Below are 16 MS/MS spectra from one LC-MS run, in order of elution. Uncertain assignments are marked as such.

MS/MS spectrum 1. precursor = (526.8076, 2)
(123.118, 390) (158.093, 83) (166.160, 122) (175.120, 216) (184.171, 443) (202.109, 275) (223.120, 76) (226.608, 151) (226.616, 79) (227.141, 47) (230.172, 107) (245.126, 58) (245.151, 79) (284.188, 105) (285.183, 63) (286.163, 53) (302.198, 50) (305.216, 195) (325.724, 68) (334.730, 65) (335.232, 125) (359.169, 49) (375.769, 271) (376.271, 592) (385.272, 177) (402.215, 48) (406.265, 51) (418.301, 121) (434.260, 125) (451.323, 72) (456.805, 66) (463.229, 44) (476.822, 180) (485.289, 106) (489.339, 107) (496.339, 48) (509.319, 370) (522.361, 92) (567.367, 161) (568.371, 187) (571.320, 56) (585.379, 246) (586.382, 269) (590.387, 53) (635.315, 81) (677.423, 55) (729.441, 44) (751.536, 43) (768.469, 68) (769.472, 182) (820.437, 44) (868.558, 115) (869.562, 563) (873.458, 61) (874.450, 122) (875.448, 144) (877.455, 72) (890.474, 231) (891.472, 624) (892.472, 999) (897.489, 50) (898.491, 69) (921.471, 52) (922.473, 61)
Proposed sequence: [+304.2071]-IATSNSR, probable
Fragment assignments: y1-NH3 (158.093); y1 (175.120); y2-NH3 (245.126); tag ion (305.216); y3-NH3 (359.169); b1 (418.301); y4 (463.229); b2 (489.339); b3 (590.387); y6 (635.315); b4 (677.423)

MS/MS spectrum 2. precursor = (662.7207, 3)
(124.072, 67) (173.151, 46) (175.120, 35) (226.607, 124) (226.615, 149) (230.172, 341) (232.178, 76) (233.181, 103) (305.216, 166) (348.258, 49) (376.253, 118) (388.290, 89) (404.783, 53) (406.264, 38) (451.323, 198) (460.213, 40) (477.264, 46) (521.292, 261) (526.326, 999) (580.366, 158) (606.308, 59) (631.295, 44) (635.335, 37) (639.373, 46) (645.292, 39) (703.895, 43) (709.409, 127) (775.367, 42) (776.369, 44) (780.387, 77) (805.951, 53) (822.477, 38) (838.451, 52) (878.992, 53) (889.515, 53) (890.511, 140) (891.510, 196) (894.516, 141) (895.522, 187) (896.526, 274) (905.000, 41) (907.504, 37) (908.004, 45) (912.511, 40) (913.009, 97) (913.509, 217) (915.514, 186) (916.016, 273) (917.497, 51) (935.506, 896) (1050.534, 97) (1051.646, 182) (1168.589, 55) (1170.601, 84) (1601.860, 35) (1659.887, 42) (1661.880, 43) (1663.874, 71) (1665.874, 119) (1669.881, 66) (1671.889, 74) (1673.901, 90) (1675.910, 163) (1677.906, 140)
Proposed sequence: [+304.2071]-AK[+304.2071]QDPEEEK[+304.2071], confident
Fragment assignments: tag ion (305.216); a1 (348.258); b1 (376.253); b2++ (404.783); y1 (451.323); b4++ (526.326); y2 (580.366); b6++ (639.373); b7++ (703.895); y3 (709.409); y8++ (805.951); y4 (838.451); y5-H2O (917.497); y5 (935.506); y6 (1050.534); b4 (1051.646)

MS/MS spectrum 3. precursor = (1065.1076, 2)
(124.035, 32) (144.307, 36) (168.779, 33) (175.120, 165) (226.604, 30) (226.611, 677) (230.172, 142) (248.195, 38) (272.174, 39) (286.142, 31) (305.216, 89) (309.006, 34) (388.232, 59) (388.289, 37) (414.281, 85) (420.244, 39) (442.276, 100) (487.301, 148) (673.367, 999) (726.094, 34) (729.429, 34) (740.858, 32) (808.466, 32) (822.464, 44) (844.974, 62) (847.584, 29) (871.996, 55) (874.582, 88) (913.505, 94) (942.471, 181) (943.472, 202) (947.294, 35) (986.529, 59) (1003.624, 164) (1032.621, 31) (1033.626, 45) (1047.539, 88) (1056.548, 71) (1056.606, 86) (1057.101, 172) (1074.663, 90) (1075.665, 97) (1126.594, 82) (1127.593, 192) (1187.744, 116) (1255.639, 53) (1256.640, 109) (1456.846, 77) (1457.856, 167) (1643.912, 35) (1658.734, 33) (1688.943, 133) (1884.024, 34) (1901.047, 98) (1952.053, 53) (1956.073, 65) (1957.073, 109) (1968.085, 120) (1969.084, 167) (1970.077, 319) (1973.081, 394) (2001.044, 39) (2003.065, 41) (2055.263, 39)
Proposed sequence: [+304.2071]-HK[+304.2071]EAIGPDGEVVNR, confident
Fragment assignments: y1 (175.120); GEV internal (286.142); tag ion (305.216); y3 (388.232); a1 (414.281); b1 (442.276); y4 (487.301); y6 (673.367); b2 (874.582); y9 (942.471); y9 isotope (943.472); b3 (1003.624); b4 (1074.663); b4 isotope (1075.665); y11 (1126.594); b5 (1187.744); y12 (1255.639); b8 (1456.846)

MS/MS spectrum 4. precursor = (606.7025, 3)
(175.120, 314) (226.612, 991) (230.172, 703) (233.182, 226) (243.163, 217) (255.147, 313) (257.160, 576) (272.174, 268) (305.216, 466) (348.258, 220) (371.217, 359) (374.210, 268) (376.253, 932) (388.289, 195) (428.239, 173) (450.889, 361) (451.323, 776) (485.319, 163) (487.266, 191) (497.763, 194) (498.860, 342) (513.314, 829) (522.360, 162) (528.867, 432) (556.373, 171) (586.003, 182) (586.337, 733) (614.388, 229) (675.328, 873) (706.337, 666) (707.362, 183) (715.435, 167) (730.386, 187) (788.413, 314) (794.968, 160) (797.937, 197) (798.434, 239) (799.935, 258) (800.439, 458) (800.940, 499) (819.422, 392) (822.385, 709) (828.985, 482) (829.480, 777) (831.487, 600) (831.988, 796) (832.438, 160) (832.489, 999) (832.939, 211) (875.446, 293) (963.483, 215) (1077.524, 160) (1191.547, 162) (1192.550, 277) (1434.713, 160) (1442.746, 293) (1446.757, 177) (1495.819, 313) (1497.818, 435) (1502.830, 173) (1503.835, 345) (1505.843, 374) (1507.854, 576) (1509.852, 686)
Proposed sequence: [+304.2071]-ASEDDIK[+304.2071]K[+304.2071], probable
Fragment assignments: tag ion (305.216); a1 (348.258); b1 (376.253); y1 (451.323); y3++ (498.860); y4++ (556.373); b4 (707.362); b5 (822.385)

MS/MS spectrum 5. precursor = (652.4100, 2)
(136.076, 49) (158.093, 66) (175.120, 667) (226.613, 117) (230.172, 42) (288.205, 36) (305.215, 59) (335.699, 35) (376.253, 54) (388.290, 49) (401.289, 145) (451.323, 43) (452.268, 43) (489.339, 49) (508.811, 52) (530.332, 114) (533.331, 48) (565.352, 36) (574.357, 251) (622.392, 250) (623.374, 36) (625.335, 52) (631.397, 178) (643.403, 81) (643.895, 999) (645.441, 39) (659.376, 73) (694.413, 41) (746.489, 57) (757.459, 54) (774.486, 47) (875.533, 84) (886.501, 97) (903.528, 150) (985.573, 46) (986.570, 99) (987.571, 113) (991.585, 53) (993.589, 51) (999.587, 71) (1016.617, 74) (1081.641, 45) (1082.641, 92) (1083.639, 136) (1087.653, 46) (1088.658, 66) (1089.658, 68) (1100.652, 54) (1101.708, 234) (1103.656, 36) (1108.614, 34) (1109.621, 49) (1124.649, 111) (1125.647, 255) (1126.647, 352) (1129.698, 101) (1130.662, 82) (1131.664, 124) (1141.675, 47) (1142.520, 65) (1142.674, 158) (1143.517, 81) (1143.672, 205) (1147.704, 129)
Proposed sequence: [+304.2071]-AIREELLR, confident
Fragment assignments: y1-NH3 (158.093); y1 (175.120); y2 (288.205); tag ion (305.215); b1 (376.253); y3 (401.289); b5++ (452.268); b2 (489.339); b6++ (508.811); y4 (530.332); b7++ (565.352); parent-H2O++ (643.403); parent-NH3++ (643.895); b3 (645.441); y5 (659.376); a4 (746.489); b4-NH3 (757.459); b4 (774.486); a5 (875.533); b5-NH3 (886.501); b5 (903.528); b6-NH3 (999.587); b6 (1016.617); a7 (1101.708); b7 (1129.698)

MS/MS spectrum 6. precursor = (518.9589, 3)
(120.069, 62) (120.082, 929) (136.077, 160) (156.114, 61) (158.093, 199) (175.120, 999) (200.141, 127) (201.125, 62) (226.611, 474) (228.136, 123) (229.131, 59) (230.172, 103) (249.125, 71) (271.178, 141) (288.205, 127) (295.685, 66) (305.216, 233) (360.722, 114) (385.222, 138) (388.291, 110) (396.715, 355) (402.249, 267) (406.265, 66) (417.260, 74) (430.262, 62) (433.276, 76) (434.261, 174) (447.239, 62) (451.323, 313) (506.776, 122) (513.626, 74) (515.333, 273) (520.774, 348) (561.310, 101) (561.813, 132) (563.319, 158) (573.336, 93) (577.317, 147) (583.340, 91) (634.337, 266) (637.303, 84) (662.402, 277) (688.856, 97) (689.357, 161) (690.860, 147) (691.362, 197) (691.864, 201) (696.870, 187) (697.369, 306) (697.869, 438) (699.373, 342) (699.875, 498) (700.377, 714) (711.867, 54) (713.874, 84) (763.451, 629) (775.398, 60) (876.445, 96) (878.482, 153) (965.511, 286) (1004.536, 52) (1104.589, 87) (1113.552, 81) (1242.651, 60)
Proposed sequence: [+304.2071]-ERSDTFINLR, confident
Fragment assignments: Imm-F (120.082); y1-NH3 (158.093); y1 (175.120); IN-CO internal (200.141); IN internal (228.136); TF internal (249.125); y2-NH3 (271.178); y2 (288.205); b2++ (295.685); tag ion (305.216); y3-NH3 (385.222); b4++ (396.715); y3 (402.249); a1 (406.265); b1 (434.261); b5++ (447.239); y4 (515.333); b6++ (520.774); y9++ (561.310); y9++ isotope (561.813); b2-NH3 (573.336); b7++ (577.317); b8++ (634.337); y5 (662.402); y6 (763.451); b4-NH3 (775.398); b5-NH3 (876.445); y7 (878.482); y8 (965.511); y9-NH3 (1104.589)

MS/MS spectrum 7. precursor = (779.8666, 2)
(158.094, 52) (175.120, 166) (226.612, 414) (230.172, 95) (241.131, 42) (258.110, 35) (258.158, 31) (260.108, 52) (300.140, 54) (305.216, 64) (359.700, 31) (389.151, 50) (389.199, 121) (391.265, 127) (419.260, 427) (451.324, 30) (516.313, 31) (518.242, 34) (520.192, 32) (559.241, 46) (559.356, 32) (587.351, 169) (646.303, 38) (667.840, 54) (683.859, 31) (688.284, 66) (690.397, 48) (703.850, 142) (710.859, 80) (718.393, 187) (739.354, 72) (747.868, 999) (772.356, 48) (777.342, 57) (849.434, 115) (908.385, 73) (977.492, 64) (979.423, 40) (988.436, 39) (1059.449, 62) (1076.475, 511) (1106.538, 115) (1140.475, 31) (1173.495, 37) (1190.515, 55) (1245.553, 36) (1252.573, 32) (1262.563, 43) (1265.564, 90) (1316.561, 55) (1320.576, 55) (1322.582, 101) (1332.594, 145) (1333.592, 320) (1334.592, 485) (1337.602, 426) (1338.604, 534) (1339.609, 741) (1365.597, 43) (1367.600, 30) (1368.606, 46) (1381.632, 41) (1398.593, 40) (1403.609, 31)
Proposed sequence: [+304.2071]-NPAMMQEM[+15.9949]MR, possible / [+304.2071]-NPAMMQEMM[+15.9949]R, possible
Fragment assignments under the best match: y1-NH3 (158.094); y1 (175.120); tag ion (305.216); y3-CH4SO (389.199); a1 (391.265); b1 (419.260); b2 (516.313); y4-CH4SO (518.242); a3 (559.356); b3 (587.351); y5-CH4SO (646.303); a4 (690.397); b4 (718.393); parent-CH4SO++ (747.868); y6-CH4SO (777.342); b5 (849.434); y7-CH4SO (908.385); b6 (977.492); y8-CH4SO (979.423); y9-CH4SO (1076.475); b7 (1106.538); y9 (1140.475); b9-NH3 (1367.600); b9-NH3 isotope (1368.606)

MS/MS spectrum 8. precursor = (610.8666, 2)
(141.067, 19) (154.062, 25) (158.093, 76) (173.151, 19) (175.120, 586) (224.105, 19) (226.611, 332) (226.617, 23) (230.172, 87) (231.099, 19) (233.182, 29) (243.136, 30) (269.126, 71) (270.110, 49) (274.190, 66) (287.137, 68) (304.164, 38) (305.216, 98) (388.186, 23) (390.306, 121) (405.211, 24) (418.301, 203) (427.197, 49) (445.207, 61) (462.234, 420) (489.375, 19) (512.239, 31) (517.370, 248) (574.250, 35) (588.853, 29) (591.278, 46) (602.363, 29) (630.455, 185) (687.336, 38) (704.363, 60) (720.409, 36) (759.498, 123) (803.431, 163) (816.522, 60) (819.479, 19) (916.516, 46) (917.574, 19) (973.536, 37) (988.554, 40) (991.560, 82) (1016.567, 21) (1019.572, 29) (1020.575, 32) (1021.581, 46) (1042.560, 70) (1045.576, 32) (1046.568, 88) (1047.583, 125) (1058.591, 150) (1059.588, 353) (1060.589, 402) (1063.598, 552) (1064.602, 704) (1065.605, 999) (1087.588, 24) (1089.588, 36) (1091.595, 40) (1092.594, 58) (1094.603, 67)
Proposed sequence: [+304.2071]-IVLEGTER, confident
Fragment assignments: y1-NH3 (158.093); y1 (175.120); y2-NH3 (287.137); y2 (304.164); tag ion (305.216); y3-NH3 (388.186); a1 (390.306); y3 (405.211); b1 (418.301); y4-NH3 (445.207); y4 (462.234); a2 (489.375); b2 (517.370); y5-NH3 (574.250); y5 (591.278); b3 (630.455); y6-NH3 (687.336); y6 (704.363); b4 (759.498); y7 (803.431); b5 (816.522); b6 (917.574)

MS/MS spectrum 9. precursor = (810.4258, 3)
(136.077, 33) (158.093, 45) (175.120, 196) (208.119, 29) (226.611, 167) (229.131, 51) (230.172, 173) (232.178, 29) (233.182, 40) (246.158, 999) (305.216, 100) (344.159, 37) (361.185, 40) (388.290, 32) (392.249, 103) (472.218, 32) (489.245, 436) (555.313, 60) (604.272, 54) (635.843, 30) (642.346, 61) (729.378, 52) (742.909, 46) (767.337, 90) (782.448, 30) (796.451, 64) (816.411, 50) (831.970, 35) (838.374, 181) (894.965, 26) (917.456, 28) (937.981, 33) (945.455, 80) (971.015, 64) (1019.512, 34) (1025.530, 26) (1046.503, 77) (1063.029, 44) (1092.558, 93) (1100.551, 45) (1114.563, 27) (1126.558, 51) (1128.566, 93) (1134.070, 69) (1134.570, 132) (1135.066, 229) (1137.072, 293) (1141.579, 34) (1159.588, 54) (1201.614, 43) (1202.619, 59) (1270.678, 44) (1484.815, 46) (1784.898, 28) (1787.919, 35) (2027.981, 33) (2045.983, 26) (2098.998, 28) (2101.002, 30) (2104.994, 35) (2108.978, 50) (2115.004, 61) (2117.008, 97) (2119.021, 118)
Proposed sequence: [+304.2071]-SYSSSETLK[+304.2071]AYDQDAR, confident
Fragment assignments: Imm-Y (136.077); y1-NH3 (158.093); y1 (175.120); y2-NH3 (229.131); y2 (246.158); tag ion (305.216); y3-NH3 (344.159); y3 (361.185); b1 (392.249); y4-NH3 (472.218); y4 (489.245); b2 (555.313); y5 (604.272); y8++ (635.843); b3 (642.346); b4 (729.378); y10++ (742.909); y6 (767.337); b9++ (796.451); b5 (816.411); b10++ (831.970); y7 (838.374); a6 (917.456); y14++ (937.981); b6 (945.455); b12++ (971.015); y15++ (1019.512); b7 (1046.503); b14++ (1092.558); b8-H2O (1141.579); b8 (1159.588); y8 (1270.678); y10 (1484.815); y13 (1787.919)

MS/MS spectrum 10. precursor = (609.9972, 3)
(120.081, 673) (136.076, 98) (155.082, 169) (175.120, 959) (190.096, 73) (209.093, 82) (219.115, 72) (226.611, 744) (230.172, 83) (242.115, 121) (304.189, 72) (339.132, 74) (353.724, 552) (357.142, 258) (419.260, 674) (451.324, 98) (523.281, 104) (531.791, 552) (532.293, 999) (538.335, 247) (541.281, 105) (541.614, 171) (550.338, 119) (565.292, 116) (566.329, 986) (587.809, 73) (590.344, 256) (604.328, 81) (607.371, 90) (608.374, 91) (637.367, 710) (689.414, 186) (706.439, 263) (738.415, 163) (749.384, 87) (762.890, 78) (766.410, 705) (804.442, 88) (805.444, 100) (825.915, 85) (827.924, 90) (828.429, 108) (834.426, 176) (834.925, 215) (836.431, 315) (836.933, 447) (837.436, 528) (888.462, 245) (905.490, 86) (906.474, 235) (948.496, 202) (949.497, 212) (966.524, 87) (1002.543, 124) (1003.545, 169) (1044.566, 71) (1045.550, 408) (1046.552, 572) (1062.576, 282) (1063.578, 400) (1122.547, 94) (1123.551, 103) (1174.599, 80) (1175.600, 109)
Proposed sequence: [+304.2071]-NFAEPGSDVYLRR, confident
Fragment assignments: Imm-F (120.081); Imm-Y (136.076); PG internal (155.082); y1 (175.120); FA internal (219.115); PGS internal (242.115); y4++ (304.189); y5++ (353.724); PGSD internal (357.142); b1 (419.260); y9-NH3++ (523.281); y9++ (531.791); a2 (538.335); b2 (566.329); y4-NH3 (590.344); y4 (607.371); b3 (637.367); y5-NH3 (689.414); y5 (706.439); a4 (738.415); b4-NH3 (749.384); b4 (766.410); y6-NH3 (804.442); y8-NH3 (948.496); y8-NH3 isotope (949.497); y9-H2O (1044.566); y9-NH3 (1045.550); y9 (1062.576); b8 (1122.547); b8 isotope (1123.551); y10-NH3 (1174.599); y10-NH3 isotope (1175.600)

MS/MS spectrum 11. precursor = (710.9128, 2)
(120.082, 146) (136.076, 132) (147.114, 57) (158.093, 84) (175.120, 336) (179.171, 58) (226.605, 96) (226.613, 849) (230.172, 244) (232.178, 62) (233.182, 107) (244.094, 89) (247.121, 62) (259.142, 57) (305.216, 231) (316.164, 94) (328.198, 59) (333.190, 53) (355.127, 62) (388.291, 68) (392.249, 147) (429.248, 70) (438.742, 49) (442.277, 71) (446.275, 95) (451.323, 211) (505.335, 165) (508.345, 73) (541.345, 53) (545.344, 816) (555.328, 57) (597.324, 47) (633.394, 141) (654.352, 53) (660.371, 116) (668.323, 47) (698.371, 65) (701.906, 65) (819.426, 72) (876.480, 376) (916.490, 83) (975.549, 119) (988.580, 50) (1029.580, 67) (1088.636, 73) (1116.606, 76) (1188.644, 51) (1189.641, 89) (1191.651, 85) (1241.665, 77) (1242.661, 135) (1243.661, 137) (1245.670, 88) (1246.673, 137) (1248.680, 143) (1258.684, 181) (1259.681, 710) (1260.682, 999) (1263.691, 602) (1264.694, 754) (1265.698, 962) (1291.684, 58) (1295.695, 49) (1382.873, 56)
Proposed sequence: [+304.2071]-SIQQDVLGTR, confident
Fragment assignments: y1-NH3 (158.093); y1 (175.120); y2-NH3 (259.142); tag ion (305.216); y3-NH3 (316.164); y3 (333.190); b1 (392.249); y4-NH3 (429.248); y4 (446.275); b2 (505.335); y5 (545.344); b3 (633.394); y6 (660.371); parent-H2O++ (701.906); b5 (876.480); y8 (916.490); b6 (975.549); y9 (1029.580); b7 (1088.636)

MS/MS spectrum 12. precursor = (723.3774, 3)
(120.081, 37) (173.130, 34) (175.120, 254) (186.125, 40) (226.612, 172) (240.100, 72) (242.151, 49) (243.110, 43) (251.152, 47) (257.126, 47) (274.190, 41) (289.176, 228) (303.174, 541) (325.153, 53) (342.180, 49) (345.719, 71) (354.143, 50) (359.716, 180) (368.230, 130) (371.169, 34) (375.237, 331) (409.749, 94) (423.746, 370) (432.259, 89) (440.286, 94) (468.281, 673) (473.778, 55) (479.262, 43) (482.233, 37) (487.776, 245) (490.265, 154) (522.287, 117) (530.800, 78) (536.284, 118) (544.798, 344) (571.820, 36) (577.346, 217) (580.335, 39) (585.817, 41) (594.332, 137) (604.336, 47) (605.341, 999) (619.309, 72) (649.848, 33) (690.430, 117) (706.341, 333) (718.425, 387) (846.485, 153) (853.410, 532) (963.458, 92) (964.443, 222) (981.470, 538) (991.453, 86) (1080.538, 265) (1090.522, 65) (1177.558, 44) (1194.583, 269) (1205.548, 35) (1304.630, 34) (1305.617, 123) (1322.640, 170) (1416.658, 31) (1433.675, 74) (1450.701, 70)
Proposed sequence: [+304.2071]-YHLQQNVQFSEDTVR, confident
Fragment assignments: Imm-F (120.081); y1 (175.120); LQ internal (242.151); QN internal (243.110); HL internal (251.152); QQ internal (257.126); y2 (274.190); b2++ (303.174); QNV internal (342.180); b3++ (359.716); QQN internal (371.169); y3 (375.237); b4++ (423.746); a1 (440.286); b1 (468.281); b5-NH3++ (479.262); y8-H2O++ (482.233); b5++ (487.776); y4 (490.265); b6-NH3++ (536.284); b6++ (544.798); a2 (577.346); b7-NH3++ (585.817); b7++ (594.332); b2 (605.341); y5 (619.309); b8-NH3++ (649.848); a3 (690.430); y6 (706.341); b3 (718.425); b4 (846.485); y7 (853.410); y8-H2O (963.458); y8-NH3 (964.443); y8 (981.470); y9 (1080.538); y10-NH3 (1177.558); y10 (1194.583); y11-H2O (1304.630); y11-NH3 (1305.617); y11 (1322.640); y12-NH3 (1433.675); y12 (1450.701)

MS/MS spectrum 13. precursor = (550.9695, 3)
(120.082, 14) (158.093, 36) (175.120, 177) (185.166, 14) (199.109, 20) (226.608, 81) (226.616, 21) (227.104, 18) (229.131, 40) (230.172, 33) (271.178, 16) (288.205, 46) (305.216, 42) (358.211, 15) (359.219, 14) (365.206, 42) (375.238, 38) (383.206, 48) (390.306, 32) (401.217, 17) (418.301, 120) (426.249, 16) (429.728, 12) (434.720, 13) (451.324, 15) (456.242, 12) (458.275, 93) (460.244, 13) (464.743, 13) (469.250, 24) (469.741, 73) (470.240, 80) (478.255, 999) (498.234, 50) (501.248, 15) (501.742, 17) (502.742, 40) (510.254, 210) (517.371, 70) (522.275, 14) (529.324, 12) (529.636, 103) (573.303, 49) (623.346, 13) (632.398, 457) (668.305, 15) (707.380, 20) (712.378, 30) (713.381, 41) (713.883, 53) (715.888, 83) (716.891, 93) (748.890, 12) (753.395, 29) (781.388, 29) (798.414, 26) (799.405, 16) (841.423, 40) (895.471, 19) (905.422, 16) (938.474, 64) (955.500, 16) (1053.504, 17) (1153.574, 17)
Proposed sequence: [+304.2071]-LVDPERDM[+15.9949]SLR, confident
Fragment assignments: y1-NH3 (158.093); y1 (175.120); y2-NH3 (271.178); y2 (288.205); tag ion (305.216); y3-NH3 (358.211); y3 (375.238); PER internal (383.206); a1 (390.306); b1 (418.301); y4-CH4SO (458.275); y8-CH4SO++ (478.255); DPER internal (498.234); y8-H2O++ (501.248); y8-NH3++ (501.742); y8++ (510.254); b2 (517.371); y4 (522.275); parent-CH4SO+++ (529.636); y5-CH4SO (573.303); b3 (632.398); y7-NH3 (905.422); y8-CH4SO (955.500)

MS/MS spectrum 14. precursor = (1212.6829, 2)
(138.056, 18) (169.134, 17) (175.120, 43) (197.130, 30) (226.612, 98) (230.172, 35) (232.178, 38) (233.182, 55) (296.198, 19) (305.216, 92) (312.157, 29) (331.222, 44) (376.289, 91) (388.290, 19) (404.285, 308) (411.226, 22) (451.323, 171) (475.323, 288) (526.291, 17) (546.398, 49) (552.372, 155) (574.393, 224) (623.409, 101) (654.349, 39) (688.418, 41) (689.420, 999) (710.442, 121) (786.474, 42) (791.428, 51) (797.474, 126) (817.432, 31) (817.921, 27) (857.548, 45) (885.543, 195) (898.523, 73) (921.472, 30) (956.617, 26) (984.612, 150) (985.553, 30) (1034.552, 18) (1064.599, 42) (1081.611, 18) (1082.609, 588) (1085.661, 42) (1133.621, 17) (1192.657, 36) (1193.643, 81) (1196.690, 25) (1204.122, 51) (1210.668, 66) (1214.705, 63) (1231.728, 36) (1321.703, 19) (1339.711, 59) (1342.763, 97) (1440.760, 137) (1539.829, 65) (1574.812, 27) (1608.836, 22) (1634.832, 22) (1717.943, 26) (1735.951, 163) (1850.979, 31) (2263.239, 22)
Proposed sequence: [+304.2071]-VAVDPVVTEQPSTSSATK[+304.2071], confident
Fragment assignments: PV-CO internal (169.134); PV internal (197.130); PVV internal (296.198); tag ion (305.216); VDP internal (312.157); a1 (376.289); b1 (404.285); VDPV internal (411.226); y1 (451.323); b2 (475.323); PVVTE internal (526.291); a3 (546.398); y2 (552.372); b3 (574.393); y3 (623.409); PVVTEQ internal (654.349); b4 (689.420); y4 (710.442); b5 (786.474); y5 (797.474); a6 (857.548); b6 (885.543); y6 (898.523); a7 (956.617); b7 (984.612); y7 (985.553); y8-H2O (1064.599); y8 (1082.609); b8 (1085.661); y9-H2O (1192.657); y9-NH3 (1193.643); b9-H2O (1196.690); y9 (1210.668); b9 (1214.705); y10-H2O (1321.703); y10 (1339.711); b10 (1342.763); y11 (1440.760); y12 (1539.829); y14-H2O (1717.943); y14 (1735.951); y15 (1850.979)

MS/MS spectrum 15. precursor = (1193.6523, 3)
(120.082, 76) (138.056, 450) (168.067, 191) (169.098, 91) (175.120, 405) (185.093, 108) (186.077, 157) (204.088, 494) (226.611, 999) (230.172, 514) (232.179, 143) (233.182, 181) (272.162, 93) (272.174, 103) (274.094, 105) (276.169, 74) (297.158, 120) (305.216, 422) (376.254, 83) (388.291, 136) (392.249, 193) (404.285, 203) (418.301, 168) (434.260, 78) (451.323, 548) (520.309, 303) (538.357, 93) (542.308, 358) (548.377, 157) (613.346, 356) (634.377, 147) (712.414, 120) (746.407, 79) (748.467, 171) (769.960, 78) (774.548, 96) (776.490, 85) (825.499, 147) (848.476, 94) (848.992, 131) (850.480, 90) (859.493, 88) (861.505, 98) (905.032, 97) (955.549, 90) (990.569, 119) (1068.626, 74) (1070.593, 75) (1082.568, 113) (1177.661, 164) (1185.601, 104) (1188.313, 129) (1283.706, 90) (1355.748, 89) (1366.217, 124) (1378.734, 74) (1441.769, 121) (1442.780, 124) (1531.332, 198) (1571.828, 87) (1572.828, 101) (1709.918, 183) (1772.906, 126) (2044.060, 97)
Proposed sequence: [+304.2071]-SQPELSTGK[+304.2071]SALNSESASELELVAPAQAR, probable
Fragment assignments: y1 (175.120); SAL internal (272.162); PAQ internal (297.158); tag ion (305.216); b1 (392.249); b2 (520.309); y5 (542.308); y6 (613.346); y7 (712.414); b4 (746.407); y8 (825.499); b5 (859.493); y12 (1283.706); y14 (1441.769); y14 isotope (1442.780)

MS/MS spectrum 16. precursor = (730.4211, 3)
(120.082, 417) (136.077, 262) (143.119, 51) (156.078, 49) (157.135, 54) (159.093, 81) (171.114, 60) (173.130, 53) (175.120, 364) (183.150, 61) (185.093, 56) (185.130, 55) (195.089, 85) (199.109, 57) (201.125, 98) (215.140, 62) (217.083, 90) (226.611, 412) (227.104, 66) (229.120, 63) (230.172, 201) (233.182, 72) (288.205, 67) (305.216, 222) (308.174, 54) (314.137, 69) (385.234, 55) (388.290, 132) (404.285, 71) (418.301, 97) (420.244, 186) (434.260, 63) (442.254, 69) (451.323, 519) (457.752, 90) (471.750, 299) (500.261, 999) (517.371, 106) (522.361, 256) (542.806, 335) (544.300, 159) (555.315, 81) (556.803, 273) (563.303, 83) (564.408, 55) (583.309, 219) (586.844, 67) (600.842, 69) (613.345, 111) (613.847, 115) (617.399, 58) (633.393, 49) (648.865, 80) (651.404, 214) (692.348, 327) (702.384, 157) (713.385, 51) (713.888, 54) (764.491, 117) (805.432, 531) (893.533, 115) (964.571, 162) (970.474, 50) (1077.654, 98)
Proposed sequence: [+304.2071]-EEELHGILAELEAK[+304.2071], confident
Fragment assignments: GI-CO internal (143.119); LA-CO internal (157.135); GI internal (171.114); LA internal (185.130); HG internal (195.089); tag ion (305.216); LHG internal (308.174); b1 (434.260); y1 (451.323); b5++ (471.750); b6++ (500.261); y2 (522.361); b7++ (556.803); b2 (563.303); b8++ (613.345); b8++ isotope (613.847); y3-H2O (633.393); b9++ (648.865); y3 (651.404); b3 (692.348); b10++ (713.385); b10++ isotope (713.888); y4 (764.491); b4 (805.432); y5 (893.533); y6 (964.571); y7 (1077.654)

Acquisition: Material from Mus musculus was analysed. The study examines how protein solubility changes in mouse neocortex during aging, profiling the insoluble proteome (insolubilome) as a readout of proteostasis. Neocortex tissue fractions from mice of different ages were labelled with 18-plex TMT, pooled and fractionated, so every run contains all conditions. Sample details: run type: fraction series; material: neocortex; fraction: basic pH fraction 64. Proteins were digested with trypsin. Fragment spectra were generated by HCD and measured on Orbitrap Exploris 480.